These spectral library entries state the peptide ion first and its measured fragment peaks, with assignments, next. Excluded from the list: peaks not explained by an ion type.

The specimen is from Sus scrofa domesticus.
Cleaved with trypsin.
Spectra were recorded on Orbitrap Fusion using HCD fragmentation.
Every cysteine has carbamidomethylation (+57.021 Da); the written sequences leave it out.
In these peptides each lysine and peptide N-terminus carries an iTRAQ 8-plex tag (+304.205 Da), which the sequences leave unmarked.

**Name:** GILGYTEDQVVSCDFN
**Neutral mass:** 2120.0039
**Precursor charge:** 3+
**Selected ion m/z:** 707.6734
133.044 <13> <imm(C(cam))>
133.061 <94> <y1>
136.076 <63> <imm(Y)>
263.103 <18> <y2-NH3>
280.130 <18> <y2>
346.125 <19> <internal TED>
362.229 <70> <b1>
363.098 <55> <internal SCD>
423.133 <10> <internal CDF>
447.319 <40> <a2>
475.314 <100> <b2>
588.399 <71> <b3>
645.420 <91> <b4>
780.490 <24> <a5>
808.484 <64> <b5>
891.524 <18> <b6-H2O>
909.532 <21> <b6>
1038.573 <17> <b7>
1153.601 <25> <b8>
1281.658 <24> <b9>
$$$$
Assignment confidence: almost certain, 99%

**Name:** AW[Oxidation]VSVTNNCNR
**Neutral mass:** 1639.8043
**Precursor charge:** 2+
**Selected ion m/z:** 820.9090
158.093 <7> <y1-NH3>
175.119 <40> <y1>
272.136 <7> <y2-NH3>
348.250 <13> <a1>
376.245 <100> <b1>
546.208 <8> <y4-NH3>
550.326 <9> <a2>
560.310 <16> <b2-H2O>
578.320 <23> <b2>
677.276 <7> <y5>
677.394 <10> <b3>
764.422 <7> <b4>
778.320 <12> <y6>
877.393 <10> <y7>
964.425 <40> <y8>
1063.497 <27> <y9>
1247.550 <13> <y10-H2O>
1265.569 <22> <y10>
$$$$
Assignment confidence: highly likely, 90%

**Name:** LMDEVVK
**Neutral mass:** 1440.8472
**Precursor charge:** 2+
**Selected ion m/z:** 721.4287
390.298 <14> <a1>
418.292 <81> <b1>
451.313 <100> <y1>
549.330 <19> <b2>
550.387 <22> <y2>
664.359 <51> <b3>
765.409 <11> <a4>
778.498 <12> <y4>
793.403 <49> <b4>
864.470 <8> <a5>
892.471 <37> <b5>
991.549 <17> <b6>
1024.570 <16> <y6>
$$$$
Assignment confidence: almost certain, 98%

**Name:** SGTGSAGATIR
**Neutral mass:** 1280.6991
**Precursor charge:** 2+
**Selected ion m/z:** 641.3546
158.093 <25> <y1-NH3>
175.119 <100> <y1>
271.176 <27> <y2-NH3>
389.249 <20> <y3>
392.241 <47> <b1>
517.315 <25> <y5>
550.319 <20> <b3>
632.345 <42> <precursor-H2O(2+)>
675.379 <23> <y7>
694.367 <21> <b5>
732.408 <20> <y8>
822.414 <52> <b7>
833.440 <27> <y9>
890.470 <77> <y10>
893.455 <41> <b8>
994.511 <21> <b9>
$$$$
Assignment confidence: almost certain, 99%

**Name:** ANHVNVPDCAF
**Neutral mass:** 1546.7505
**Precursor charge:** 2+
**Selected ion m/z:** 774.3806
110.072 <26> <imm(H)>
133.043 <15> <imm(C(cam))>
166.086 <9> <y1>
204.081 <14> <internal CA-CO>
213.087 <31> <internal PD>
214.119 <7> <internal VN>
232.076 <18> <internal CA>
276.066 <7> <internal DC>
351.177 <6> <internal NHV>
373.118 <52> <internal PDC>
376.245 <25> <b1>
397.155 <7> <y3>
412.220 <11> <b5-NH3(2+)>
420.733 <100> <b5(2+)>
444.154 <19> <internal PDCA>
470.268 <26> <b6(2+)>
490.288 <49> <b2>
599.354 <24> <a3>
609.233 <15> <y5>
627.348 <64> <b3>
726.418 <27> <b4>
812.464 <7> <a5>
823.436 <10> <b5-NH3>
840.460 <66> <b5>
911.535 <16> <a6>
939.529 <28> <b6>
$$$$
Assignment confidence: almost certain, 99%